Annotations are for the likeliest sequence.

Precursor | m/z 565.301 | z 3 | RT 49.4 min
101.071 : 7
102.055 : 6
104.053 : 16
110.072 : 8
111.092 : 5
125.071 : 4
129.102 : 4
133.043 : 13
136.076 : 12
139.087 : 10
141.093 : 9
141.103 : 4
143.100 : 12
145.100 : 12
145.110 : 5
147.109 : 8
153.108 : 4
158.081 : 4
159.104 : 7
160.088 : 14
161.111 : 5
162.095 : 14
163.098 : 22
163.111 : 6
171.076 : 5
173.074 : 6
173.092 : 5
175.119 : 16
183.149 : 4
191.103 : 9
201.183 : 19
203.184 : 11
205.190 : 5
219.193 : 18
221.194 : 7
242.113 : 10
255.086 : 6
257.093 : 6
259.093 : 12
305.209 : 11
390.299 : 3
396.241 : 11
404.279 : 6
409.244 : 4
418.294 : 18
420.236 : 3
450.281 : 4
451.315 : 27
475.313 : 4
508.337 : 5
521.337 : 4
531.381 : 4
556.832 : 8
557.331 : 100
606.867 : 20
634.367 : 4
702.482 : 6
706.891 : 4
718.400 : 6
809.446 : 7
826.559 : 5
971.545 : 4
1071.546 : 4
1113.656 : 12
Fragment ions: 102.055 immonium E | 104.053 immonium M | 133.043 immonium C(cam) | 173.092 y2-H2O | 191.103 y2 | 305.209 intact tag | 390.299 a1 | 418.294 b1 | 450.281 b5^2+ | 557.331 b7^2+ | 606.867 b8^2+ | 1113.656 b7
Sequence: (+304.21)-LVRPEVDVMC(+57.02)TA, likely, 65%

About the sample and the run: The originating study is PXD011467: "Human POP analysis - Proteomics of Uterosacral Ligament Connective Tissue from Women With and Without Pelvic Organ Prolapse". Sample origin: Homo sapiens. Experimental condition: material: uterosacral ligament connective tissue. Peptides were produced with trypsin as the protease. Note that the instrument was Q Exactive.